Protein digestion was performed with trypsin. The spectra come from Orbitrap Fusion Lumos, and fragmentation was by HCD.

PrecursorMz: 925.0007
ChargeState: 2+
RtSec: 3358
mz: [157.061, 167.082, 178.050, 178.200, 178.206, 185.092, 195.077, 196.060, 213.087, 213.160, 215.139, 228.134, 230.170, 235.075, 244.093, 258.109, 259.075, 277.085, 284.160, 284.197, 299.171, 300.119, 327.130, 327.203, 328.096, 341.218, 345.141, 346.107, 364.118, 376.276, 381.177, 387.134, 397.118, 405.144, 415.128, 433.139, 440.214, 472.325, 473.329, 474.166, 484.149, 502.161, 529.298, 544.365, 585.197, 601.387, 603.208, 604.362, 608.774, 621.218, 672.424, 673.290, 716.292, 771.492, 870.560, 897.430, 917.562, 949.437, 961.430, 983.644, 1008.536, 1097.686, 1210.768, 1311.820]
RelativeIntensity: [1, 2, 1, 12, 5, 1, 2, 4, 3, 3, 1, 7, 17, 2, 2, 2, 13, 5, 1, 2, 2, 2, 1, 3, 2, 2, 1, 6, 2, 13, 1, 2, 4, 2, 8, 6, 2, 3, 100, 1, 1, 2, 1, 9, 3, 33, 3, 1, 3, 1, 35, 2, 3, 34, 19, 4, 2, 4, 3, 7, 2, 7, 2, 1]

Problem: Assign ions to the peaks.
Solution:
y1 +K(tmt)	376.276
y2 +P	473.329
y3 +A	544.365
y4 +G	601.387
y5 +A	672.424
y6 +V	771.492
y7 +V	870.560
y8 +L	983.644
y9 +N	1097.686
y10 +L	1210.768
y11 +T	1311.820
b2 +EM(ox)	277.085
b3 +S	364.118
b2-CH4SO	213.087
b2-H2O	259.075
b3-CH4SO	300.119
b3-H2O	346.107
b4-H2O	433.139
b6-H2O	621.218
b9-H2O	961.430
internal LV	213.160
internal TL	215.139
internal LN	228.134
internal M(ox)S	235.075
internal VAGA	299.171
internal NLV	327.203
internal LNL	341.218
whole tag	230.170

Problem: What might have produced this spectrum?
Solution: {"EM(ox)SSSTLNLVVAGAPK(tmt)": "99%"}

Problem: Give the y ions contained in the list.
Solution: y1, y2, y3, y4, y5, y6, y7, y8, y9, y10 and y11.

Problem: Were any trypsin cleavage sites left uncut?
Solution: Missed cleavages: none.